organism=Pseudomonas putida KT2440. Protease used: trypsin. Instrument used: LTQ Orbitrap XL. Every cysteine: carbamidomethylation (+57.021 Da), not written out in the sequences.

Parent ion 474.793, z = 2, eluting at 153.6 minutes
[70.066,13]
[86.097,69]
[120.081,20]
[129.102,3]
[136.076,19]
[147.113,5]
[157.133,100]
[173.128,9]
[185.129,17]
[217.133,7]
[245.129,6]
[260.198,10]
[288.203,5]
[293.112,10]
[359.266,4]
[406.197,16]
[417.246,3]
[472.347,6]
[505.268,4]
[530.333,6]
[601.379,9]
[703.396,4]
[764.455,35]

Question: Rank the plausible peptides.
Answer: AIYELVLK
ID confidence: near certain

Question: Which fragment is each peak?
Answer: 147.113 is y1 +K; 260.198 is y2 +L; 359.266 is y3 +V; 472.347 is y4 +L; 764.455 is y6 +YE; 185.129 is b2 +AI; 129.102 is y1-H2O; 157.133 is a2; 293.112 is internal-YE; 406.197 is internal-IYE; 505.268 is internal-YELV; 86.097 is immonium L/I; 136.076 is immonium Y